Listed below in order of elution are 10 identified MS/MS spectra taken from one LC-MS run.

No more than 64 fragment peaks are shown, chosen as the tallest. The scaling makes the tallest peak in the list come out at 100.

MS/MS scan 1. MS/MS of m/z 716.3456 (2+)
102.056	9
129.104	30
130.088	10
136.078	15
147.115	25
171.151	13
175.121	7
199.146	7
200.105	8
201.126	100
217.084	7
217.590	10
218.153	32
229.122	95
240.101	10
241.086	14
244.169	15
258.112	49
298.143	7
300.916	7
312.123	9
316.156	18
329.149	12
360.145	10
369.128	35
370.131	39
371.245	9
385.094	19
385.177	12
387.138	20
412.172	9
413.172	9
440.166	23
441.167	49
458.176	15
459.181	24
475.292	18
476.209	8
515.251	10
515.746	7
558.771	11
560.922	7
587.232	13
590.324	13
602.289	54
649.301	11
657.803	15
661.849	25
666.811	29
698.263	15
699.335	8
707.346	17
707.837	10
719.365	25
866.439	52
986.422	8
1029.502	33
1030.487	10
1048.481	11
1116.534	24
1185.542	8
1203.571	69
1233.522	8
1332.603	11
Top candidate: VESSYFEDKEAK - 0.99
Modifications: none; Precursor error: +14.0 ppm; Intensity explained: 57%
Peak identities: y1 +K 147.115, y2 +A 218.153, y4 +KE 475.292, y5 +D 590.324, y6 +E 719.365, y7 +F 866.439, y8 +Y 1029.502, y8++ 515.251, y9 +S 1116.534, y9++ 558.771, y10 +S 1203.571, y10++ 602.289, y11 +E 1332.603, y11++ 666.811, b2 +VE 229.122, b3 +S 316.156, y1-H2O 129.104, y1-NH3 130.088, y11-H2O++ 657.803, b3-H2O 298.143, b4-H2O 385.177, a2 201.126, p-H2O++ 707.346, p-NH3++ 707.837, int. ES 217.084, E immonium 102.056, Y immonium 136.078

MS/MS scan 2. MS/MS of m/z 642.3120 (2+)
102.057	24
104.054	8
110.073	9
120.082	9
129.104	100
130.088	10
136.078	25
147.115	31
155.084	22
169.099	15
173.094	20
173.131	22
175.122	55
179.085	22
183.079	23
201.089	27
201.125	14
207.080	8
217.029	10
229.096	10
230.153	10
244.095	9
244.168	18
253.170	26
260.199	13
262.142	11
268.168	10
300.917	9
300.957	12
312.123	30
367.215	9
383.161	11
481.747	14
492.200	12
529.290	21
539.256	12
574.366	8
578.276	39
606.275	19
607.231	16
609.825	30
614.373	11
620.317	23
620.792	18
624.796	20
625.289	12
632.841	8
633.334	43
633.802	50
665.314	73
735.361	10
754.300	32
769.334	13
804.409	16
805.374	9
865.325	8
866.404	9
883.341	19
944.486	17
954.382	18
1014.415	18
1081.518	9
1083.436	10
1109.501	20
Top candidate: LRNMYGMNER - 0.99
Modifications: none; Precursor error: +14.3 ppm; Intensity explained: 24%
Peak identities: y1 +R 175.122, y5 606.275, y6 +Y 769.334, y8 +NM 1014.415, b6 735.361, b7 +M 866.404, b9 +NE 1109.501, y7-NH3 883.341, b2-NH3 253.170, b3-NH3 367.215, p-NH3++ 633.802, E immonium 102.057, M immonium 104.054, Y immonium 136.078

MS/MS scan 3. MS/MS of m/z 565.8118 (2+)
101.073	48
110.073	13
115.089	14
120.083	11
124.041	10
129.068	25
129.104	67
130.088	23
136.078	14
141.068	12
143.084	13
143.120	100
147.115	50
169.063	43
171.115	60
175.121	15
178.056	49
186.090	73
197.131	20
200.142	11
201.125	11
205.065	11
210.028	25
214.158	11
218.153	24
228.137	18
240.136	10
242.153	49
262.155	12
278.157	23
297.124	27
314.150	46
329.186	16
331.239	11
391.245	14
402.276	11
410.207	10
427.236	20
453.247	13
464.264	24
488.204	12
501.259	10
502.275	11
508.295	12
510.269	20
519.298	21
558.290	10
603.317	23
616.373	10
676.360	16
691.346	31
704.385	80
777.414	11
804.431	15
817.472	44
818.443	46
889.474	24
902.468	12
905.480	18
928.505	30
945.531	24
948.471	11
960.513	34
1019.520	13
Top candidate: GQQLGQQLMK - 0.99
Modifications: none; Precursor error: +15.6 ppm; Intensity explained: 42%
Peak identities: y1 +K 147.115, y2 +M 278.157, y3 +L 391.245, y4 +Q 519.298, y6 +GQ 704.385, y7 +L 817.472, y8 +Q 945.531, b2 +GQ 186.090, b3 +Q 314.150, b4 +L 427.236, y1-H2O 129.104, y1-NH3 130.088, y4-NH3 502.275, y8-NH3 928.505, b2-NH3 169.063, b3-NH3 297.124, b4-NH3 410.207, int. QQLM 501.259, Q immonium 101.073

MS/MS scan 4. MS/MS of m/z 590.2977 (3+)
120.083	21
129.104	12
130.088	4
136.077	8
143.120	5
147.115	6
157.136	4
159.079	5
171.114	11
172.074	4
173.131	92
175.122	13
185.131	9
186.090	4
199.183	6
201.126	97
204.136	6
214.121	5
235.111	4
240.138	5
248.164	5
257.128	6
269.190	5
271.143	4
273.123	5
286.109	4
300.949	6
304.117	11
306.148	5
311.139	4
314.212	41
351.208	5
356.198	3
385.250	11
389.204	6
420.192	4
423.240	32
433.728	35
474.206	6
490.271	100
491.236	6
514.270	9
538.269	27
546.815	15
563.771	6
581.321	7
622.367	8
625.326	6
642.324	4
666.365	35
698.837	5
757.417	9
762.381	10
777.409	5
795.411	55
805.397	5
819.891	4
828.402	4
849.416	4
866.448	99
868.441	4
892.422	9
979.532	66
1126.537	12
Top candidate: LGTTGNVFSSYQHETK - 0.90
Modifications: none; Precursor error: +16.1 ppm; Intensity explained: 13%
Peak identities: y1 +K 147.115, y2 +T 248.164, y4 +HE 514.270, y5 +Q 642.324, y6 +Y 805.397, y7 +S 892.422, y9 +FS 1126.537, y9++ 563.771, y12++ +GNV 698.837, y15++ +GTT 828.402, b2 +LG 171.114, y1-H2O 129.104, y1-NH3 130.088, y15-NH3++ 819.891, a2 143.120, F immonium 120.083, Y immonium 136.077
Probably mixed in: SLLAEKDFTR, 2+, precursor 590.33. Ions: y1 175.122, b2 201.126, b3 314.212, b4 385.250, y3 423.240, y4 538.269, y5 666.365, b7 757.417, y6 795.411, y7 866.448, y8 979.532

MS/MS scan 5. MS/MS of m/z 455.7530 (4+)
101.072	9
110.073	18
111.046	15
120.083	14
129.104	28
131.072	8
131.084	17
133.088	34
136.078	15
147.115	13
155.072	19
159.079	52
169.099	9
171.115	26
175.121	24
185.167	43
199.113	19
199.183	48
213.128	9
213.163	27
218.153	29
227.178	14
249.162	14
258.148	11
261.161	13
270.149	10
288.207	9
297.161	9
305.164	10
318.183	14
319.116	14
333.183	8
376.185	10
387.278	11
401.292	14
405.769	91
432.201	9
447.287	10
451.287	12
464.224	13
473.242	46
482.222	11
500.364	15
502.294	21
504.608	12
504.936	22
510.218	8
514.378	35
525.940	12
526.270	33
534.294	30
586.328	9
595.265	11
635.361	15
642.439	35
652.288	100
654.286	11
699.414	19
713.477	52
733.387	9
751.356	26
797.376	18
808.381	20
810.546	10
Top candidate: LLQGFGHPEM(+15.99)GHILVR - 0.90
Modifications: oxidation on M10; Precursor error: +14.6 ppm; Intensity explained: 16%
Peak identities: y1 +R 175.121, y3 +LV 387.278, y4 +I 500.364, y9++ 534.294, y13++ 733.387, b2 +LL 227.178, y9-CH4SO++ 502.294, a2 199.183, Q immonium 101.072, H immonium 110.073, F immonium 120.083
Probably mixed in: TPAQIILR, 2+, precursor 456.29. Ions: b2 199.113, b3 270.149, y2 288.207, y3 401.292, y4 514.378, y5 642.439, y6 713.477

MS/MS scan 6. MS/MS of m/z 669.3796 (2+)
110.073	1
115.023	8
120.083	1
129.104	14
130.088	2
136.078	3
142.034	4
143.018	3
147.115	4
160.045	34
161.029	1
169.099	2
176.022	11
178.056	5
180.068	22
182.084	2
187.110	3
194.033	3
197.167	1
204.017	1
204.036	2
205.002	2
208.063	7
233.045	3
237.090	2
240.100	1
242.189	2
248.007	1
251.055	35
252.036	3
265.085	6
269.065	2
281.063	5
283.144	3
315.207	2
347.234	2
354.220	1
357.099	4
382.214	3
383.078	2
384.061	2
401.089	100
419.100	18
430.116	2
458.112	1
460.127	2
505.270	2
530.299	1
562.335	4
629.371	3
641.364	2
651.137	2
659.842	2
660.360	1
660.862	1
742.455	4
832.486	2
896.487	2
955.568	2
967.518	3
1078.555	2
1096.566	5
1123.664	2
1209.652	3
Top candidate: DVPANVIVAGSPAK - 0.90
Modifications: none; Precursor error: +7.2 ppm; Intensity explained: 11%
Peak identities: y1 +K 147.115, y3 +PA 315.207, y6 +AGS 530.299, y7 +V 629.371, y8 +I 742.455, y10 +NV 955.568, y12 +PA 1123.664, y12++ 562.335, y1-H2O 129.104, y1-NH3 130.088, a2 187.110

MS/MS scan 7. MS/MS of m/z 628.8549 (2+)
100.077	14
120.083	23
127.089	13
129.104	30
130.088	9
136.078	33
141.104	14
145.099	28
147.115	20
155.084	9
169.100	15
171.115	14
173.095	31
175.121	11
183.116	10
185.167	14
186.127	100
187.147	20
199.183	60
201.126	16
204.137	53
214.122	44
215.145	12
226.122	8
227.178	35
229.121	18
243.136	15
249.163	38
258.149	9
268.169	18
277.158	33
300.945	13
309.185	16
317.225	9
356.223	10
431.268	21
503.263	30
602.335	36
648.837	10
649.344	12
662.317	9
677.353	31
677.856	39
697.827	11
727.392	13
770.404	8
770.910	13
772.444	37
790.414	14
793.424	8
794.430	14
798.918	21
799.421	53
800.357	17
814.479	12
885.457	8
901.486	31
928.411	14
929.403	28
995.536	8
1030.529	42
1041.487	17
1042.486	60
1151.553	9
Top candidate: LLEEGLVADAAR - 0.99
Modifications: none; Precursor error: +14.3 ppm; Intensity explained: 20%
Peak identities: y1 +R 175.121, y5 503.263, y6 +V 602.335, y8 +GL 772.444, y9 +E 901.486, y10 +E 1030.529, b2 +LL 227.178, b3 +E 356.223, a2 199.183

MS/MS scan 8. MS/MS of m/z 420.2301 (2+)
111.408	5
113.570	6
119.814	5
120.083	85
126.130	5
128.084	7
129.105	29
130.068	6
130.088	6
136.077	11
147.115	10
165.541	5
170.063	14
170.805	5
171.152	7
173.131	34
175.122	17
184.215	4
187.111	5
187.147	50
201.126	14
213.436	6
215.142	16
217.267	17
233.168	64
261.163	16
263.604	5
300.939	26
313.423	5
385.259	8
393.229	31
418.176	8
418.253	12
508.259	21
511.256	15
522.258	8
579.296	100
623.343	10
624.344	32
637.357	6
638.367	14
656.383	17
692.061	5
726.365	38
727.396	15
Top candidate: LFADAFR - 0.99
Modifications: none; Precursor error: +14.2 ppm; Intensity explained: 45%
Peak identities: y1 +R 175.122, y3 +AF 393.229, y4 +D 508.259, y5 +A 579.296, y6 +F 726.365, b2 +LF 261.163, a2 233.168, F immonium 120.083

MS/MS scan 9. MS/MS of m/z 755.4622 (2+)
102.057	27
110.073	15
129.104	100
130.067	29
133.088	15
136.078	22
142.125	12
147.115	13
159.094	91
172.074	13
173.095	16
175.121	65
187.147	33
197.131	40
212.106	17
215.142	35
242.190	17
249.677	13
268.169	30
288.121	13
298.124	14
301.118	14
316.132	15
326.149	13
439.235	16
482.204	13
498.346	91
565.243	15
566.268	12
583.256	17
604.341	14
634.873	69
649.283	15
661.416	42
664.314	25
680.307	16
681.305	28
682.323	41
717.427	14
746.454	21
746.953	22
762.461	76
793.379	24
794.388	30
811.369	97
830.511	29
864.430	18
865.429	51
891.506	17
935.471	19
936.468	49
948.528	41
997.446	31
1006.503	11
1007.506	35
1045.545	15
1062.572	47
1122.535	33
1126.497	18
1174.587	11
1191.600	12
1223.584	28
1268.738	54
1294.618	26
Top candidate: KIPNNILLLNTEK - 0.90
Modifications: none; Precursor error: +11.4 ppm; Intensity explained: 20%
Peak identities: y1 +K 147.115, y5 604.341, y6 +L 717.427, y7 +L 830.511, y11 1268.738, y11++ 634.873, b2 +KI 242.190, y1-H2O 129.104, p-H2O++ 746.454, p-NH3++ 746.953, E immonium 102.057
Probably mixed in: LTATDAAAINEFDR, 2+, precursor 754.38. Ions: y1 175.121, b2 215.142, y4 566.268, y5 680.307, y7 864.430, y8 935.471, y9 1006.503

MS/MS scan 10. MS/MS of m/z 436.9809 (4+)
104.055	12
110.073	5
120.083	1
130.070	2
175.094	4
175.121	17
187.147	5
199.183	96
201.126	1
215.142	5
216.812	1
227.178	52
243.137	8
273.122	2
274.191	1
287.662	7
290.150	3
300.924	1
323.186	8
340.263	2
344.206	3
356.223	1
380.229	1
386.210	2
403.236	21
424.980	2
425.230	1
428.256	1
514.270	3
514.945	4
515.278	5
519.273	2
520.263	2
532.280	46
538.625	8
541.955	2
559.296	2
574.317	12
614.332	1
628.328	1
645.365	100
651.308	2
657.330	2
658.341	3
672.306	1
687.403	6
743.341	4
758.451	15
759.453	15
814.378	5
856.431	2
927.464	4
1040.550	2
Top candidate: MAGDRLDDAIIHYVR - 0.90
Modifications: none; Precursor error: +12.5 ppm; Intensity explained: 16%
Peak identities: y1 +R 175.121, y2 +V 274.191, y4 +HY 574.317, y4++ 287.662, y5 +I 687.403, y5++ 344.206, y13+++ 514.945, y14+++ +A 538.625, a2 175.094, M immonium 104.055, H immonium 110.073, y13+++ isotope 515.278
Probably mixed in: LLIEIDR, 2+, precursor 436.27. Ions: b2 227.178, y2 290.150, b3 340.263, y3 403.236, y4 532.280, y5 645.365, y6 758.451

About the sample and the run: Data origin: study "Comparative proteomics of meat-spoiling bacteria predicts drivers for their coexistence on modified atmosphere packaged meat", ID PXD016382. Recorded for this sample: material: bacterial cells; medium: meat simulation medium; time: exponential growth phase. Protein digestion was performed with trypsin. How were the spectra acquired? On Q Exactive HF-X, using HCD.